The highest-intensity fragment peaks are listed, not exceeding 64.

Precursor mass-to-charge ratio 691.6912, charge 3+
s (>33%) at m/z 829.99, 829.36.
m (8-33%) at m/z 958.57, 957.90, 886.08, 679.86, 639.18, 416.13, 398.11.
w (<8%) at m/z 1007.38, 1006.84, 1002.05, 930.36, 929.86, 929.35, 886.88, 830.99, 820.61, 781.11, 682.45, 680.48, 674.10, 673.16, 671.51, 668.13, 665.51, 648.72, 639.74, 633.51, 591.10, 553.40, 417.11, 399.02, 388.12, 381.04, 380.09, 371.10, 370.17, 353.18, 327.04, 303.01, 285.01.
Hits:
1) GVLFFSTPRTFQEM(ox)IQR	90%
Modifications: oxidation on M14
Elemental formula: C94H145N25O26S
Monoisotopic mass: 2072.0513 Da
Error: +0.2 ppm
Intensity explained: 38%
Backbone bonds with an ion: 3 of 16
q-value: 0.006
Taxon: Homo sapiens
Peak assignments: 398.11: y3-18, 399.02: y3-18 13C, 416.13: y3, 674.10: y5-18, 829.36: b14(2+) or y13(2+), 886.08: b15(2+), 958.57: y15(2+)

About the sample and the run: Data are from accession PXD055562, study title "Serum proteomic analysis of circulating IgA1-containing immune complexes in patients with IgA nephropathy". This one is from Homo sapiens. The study asks which serum proteins travel with IgA1 in circulating immune complexes in IgA nephropathy. Serum IgA1 from patients and healthy controls was purified and separated by size exclusion chromatography into three molecular forms: immune complexes, polymeric IgA1 and monomeric IgA1. Each form was proteolytically digested and its proteome profiled by LC-MS. Experimental condition: material: blood serum; extract: polymeric IgA1 fraction. Digestion enzyme: trypsin. MS used: LTQ Orbitrap Velos. The fragment scans are low resolution (about ±0.5 m/z).